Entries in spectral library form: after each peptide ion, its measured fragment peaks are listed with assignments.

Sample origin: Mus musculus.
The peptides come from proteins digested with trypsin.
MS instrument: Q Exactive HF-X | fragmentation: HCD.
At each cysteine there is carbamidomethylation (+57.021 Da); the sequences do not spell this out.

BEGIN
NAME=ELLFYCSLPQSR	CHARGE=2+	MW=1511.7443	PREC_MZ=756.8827
 m/z (Th)    I(rel)       ion
=============================
  110.072       231
  120.081       548 F immonium
  127.087       415
  129.103       301
  133.043       155 C(cam) immonium
  136.076       688 Y immonium
  143.118       197
  147.113       188
  155.082       709
  159.092       149
  171.113       259
  171.150       110
  173.129       175
  175.119       221        y1
  198.124       134
  201.123       206
  204.135       196
  215.139       361        a2
  215.991       272
  226.119      1000
  229.118       387
  243.134       545        b2
  280.166       118
  283.141       197
  286.140       412
  297.192       488
  303.928       166
  325.188       212
  328.187       434
  331.235       200
  338.207       138    b3-H2O
  341.192       311
  356.218       267        b3
  371.229       115
  385.210       193
  399.225       429
  487.264       591        y4
  501.341       112
  600.347       158        y5
  616.327       226
  617.323       242
  671.446       213
  687.382       328        y6
  742.484       161
  772.405       325
  773.414       455
  811.485       155
  847.410       559        y7
  872.479       123
  902.519       293
  971.492       162
  971.975       207
  997.510       112
 1010.473       609        y8
 1016.556       852
 1115.625       332
 1119.541       138
 1120.547       203
 1157.539       470        y9
 1186.665       264
 1270.627       109       y10
 1283.586       143
 1284.624       140
 1385.650       137
END
P(correct): 99%

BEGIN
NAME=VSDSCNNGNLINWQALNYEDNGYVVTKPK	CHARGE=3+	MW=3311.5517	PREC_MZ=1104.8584
 m/z (Th)    I(rel)       ion
=============================
  129.103       352    y1-H2O
  159.092       455 W immonium
  159.113       208        a2
  187.108       208        b2
  215.716       156
  215.743       180
  226.156       153    y2-H2O
  230.151       148 TK internal
  244.166      1000        y2
  284.126       184    b3-H2O
  301.130       188 NW internal
  302.135       212        b3
  315.146       210 WQ internal
  372.261       333        y3
  389.170       226        b4
  429.189       245 NWQ internal
  473.309       484        y4
  500.226       221 NWQA internal
  549.194       162        b5
  572.377       516        y5
  613.309       169
  671.444       372        y6
  706.860       228    y12 2+
  760.259       151    b7-NH3
  763.879       376    y13 2+
  764.378       411 y13 2+ isotope
  777.280       157        b7
  820.424       325    y14 2+
  828.860       167
  837.370       209
  855.939       448    y15 2+
  891.546       192        y8
  911.460       152 y16-NH3 2+
  919.971       205    y16 2+
  948.355       175        b9
 1004.503       156 y17-NH3 2+
 1005.574       308        y9
 1013.008       301    y17 2+
 1025.524       531
 1026.546       190
 1044.411       286   b10-NH3
 1061.438       342       b10
 1062.020       171
 1070.028       677    y18 2+
 1099.177       155 parent-NH3 3+
 1120.602       347       y10
 1121.620       188
 1126.577       381    y19 2+
 1140.475       168
 1157.501       228   b11-NH3
 1174.522       286       b11
 1183.127       202    y20 2+
 1249.647       457       y11
 1268.644       289    y22 2+
 1288.558       158       b12
 1325.671       168    y23 2+
 1382.692       197    y24 2+
 1412.717       403       y12
 1413.700       256
 1526.757       468       y13
 1527.753       517 y13 isotope
 1528.735       186
 1640.842       165
 1710.865       199       y15
END
P(correct): 99%

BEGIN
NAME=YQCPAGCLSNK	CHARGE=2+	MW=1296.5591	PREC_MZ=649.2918
 m/z (Th)    I(rel)       ion
=============================
  101.071       336 Q immonium
  102.056        93
  110.072       106
  113.072        72
  120.081        63
  129.103      1000    y1-H2O
  133.043        81 C(cam) immonium
  136.062       241
  136.076       409 Y immonium
  147.113       100        y1
  175.119       219
  181.097       203
  183.113       228
  186.088        88
  187.072        74
  189.087        67
  201.123       389
  211.108       202
  217.083        63
  228.134        62
  229.119        93
  240.098        78
  242.187       173
  244.167       131
  245.077        91
  275.104       114    b2-NH3
  288.204       106
  289.022        83
  292.130       368        b2
  303.936       219
  304.163        65
  322.186        74
  327.131       115
  339.166       208
  345.140        67
  423.238       136
  452.162       147        b3
  458.173        63
  503.726       104     y9 2+
  525.729       367
  552.283        80
  562.264        85
  592.308       160
  621.295        66
  639.312       389
  674.810        68
  678.326        74        y6
  750.330       198
  768.352       217
  821.358       234
  846.416       483        y8
  883.378       219
  923.388       124
  940.403       643
  952.408        71
  968.469        68
 1006.447       308        y9
 1051.430       145
 1053.509        65
 1054.505       163
 1055.503       422
 1068.464       171
 1109.449       102
 1110.433        69
END
P(correct): 90%

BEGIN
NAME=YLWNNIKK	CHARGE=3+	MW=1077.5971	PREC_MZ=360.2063
 m/z (Th)    I(rel)       ion
=============================
  120.081        39
  129.103        42    y1-H2O
  130.065        11
  130.087        19    y1-NH3
  132.081        17
  136.076       184 Y immonium
  141.103        17
  147.113        37        y1
  151.086        12
  158.060        19
  159.092        44 W immonium
  166.098        22
  170.061        14
  175.120        24
  177.066        35
  178.070        41
  180.102        33
  187.144        11
  194.093       133
  215.914        13
  215.939        29
  229.094        11
  231.113        11
  235.107        11
  244.101        10
  249.160        46        a2
  261.127        47
  272.175        12
  275.209        13        y2
  288.204        17
  296.140        11
  297.143       198
  303.926        22
  325.138        63
  342.147        17
  343.148      1000
  393.222        18 y6-NH3 2+
  401.731        21     y6 2+
  444.294        16
  492.782        10
  616.380        30        y5
  802.457        16        y6
END
P(correct): 99%

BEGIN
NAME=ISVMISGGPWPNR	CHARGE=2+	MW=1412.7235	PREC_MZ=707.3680
 m/z (Th)    I(rel)       ion
=============================
  104.053        55 M immonium
  110.072        39
  120.081        58
  129.103        77
  136.076        37
  147.113        47
  155.118        28
  157.134        65
  173.129        97        a2
  175.119        76        y1
  183.113        72    b2-H2O
  185.129        86
  185.165        40
  187.108        50 SV internal
  199.181        28
  200.140        33
  201.124       212        b2
  203.122        69 VM-CO internal
  215.786        32
  217.137        92 MI-CO internal
  219.081        43
  227.176        27
  231.117        91 VM internal
  243.134        32
  245.132        69 MI internal
  247.076        44
  257.125       108
  282.181       447    b3-H2O
  298.213        47
  300.192       264        b3
  307.144        50
  318.149       147 SVM internal
  332.163        29 MIS internal
  341.220        31
  342.215        58
  355.234        74
  369.191        49    y3-NH3
  370.211        72
  386.215       339        y3
  403.238        86        a4
  413.221        67    b4-H2O
  427.240        47
  431.233       216        b4
  458.237        47
  500.250        34
  516.326        27
  669.347       155        y5
  726.369       148        y6
  783.390       392        y7
  799.930       171
  833.421        95
  853.395        33    y8-NH3
  855.450        31
  864.451       100
  870.423      1000        y8
  874.393        30
  913.986       164
  932.487        93
  970.528        82
  983.507       452        y9
 1045.571        79
 1114.548       316       y10
 1213.613        69       y11
 1300.649        72       y12
END
P(correct): 99%